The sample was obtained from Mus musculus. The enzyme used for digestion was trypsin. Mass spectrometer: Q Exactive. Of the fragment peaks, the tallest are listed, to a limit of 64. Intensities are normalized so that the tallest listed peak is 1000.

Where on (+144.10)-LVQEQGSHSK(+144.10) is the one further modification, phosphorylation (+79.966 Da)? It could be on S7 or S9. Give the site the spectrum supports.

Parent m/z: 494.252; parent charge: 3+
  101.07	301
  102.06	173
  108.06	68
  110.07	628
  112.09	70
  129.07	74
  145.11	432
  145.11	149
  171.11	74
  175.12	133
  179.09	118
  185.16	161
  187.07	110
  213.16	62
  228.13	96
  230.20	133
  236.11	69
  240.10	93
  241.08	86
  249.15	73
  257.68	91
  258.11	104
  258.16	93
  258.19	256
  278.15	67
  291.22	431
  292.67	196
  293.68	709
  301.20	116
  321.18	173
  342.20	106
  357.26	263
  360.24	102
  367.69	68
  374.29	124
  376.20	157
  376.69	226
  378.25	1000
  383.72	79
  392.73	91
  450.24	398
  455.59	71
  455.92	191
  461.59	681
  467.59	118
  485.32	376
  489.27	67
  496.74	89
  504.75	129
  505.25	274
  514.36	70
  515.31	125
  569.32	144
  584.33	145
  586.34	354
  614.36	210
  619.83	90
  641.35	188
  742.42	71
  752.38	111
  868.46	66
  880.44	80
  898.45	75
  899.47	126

The evidence from y3++ at 258.16, y2 at 378.25 and y3 at 515.31 fits S7 and not S9. It is on S7, making the peptide (+144.10)-LVQEQGS(+79.97)HSK(+144.10).

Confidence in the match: 0.99
Labelled peaks: 101.07 imm Q | 102.06 imm E | 110.07 imm H | 145.11 tag ion | 228.13 internal VQ | 230.20 a1 | 240.10 internal QE-H2O | 249.15 y3-H2O++ | 258.11 internal QE | 258.16 y3++ | 258.19 b1 | 291.22 y1 | 292.67 y4-H3PO4++ | 321.18 y5-H3PO4++ | 357.26 b2 | 360.24 y2-H2O | 378.25 y2 | 461.59 precursor-H3PO4+++ | 485.32 b3 | 515.31 y3 | 584.33 y4-H3PO4 | 614.36 b4 | 641.35 y5-H3PO4 | 742.42 b5 | 868.46 b7-H3PO4 | 898.45 y7-H3PO4